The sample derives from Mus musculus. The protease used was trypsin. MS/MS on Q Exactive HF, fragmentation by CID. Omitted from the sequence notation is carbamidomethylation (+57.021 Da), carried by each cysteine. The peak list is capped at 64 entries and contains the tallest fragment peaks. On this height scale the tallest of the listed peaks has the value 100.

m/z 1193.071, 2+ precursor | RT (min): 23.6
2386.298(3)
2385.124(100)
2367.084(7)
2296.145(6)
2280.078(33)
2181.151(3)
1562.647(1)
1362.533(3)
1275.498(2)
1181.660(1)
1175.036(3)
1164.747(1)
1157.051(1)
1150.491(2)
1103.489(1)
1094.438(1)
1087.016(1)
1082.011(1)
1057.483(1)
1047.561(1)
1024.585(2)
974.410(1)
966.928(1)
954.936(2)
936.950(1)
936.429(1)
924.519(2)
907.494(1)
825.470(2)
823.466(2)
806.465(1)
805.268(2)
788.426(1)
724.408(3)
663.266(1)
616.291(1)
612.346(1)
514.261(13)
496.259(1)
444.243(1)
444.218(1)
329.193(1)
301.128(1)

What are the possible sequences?
ALSNQPIVTVSADDQDDTAN[Deamidated]GPR
Reliability: very high, 98%

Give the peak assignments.
329.19 is y3 +GPR, 444.22 is y4 +N[Deamidated], 974.41 is y9, 1275.50 is y12 +ADD, 1362.53 is y13 +S, 1562.65 is y15 +TV, 936.43 is y18²⁺ +PIV, 1057.48 is y20²⁺ +NQ, 514.26 is b5, 724.41 is b7 +PI, 823.47 is b8 +V, 924.52 is b9 +T, 1181.66 is b12 +VSA, 496.26 is b5-H2O, 907.49 is b9-NH3, 2385.12 is prec

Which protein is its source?
Cadherin-11 (Cdh11, P55288), residues 504 to 526.

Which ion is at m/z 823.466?
Ion: b8. m/z: 823.466. Corresponds to the first 8 residues (ALSNQPIV), charge 1+.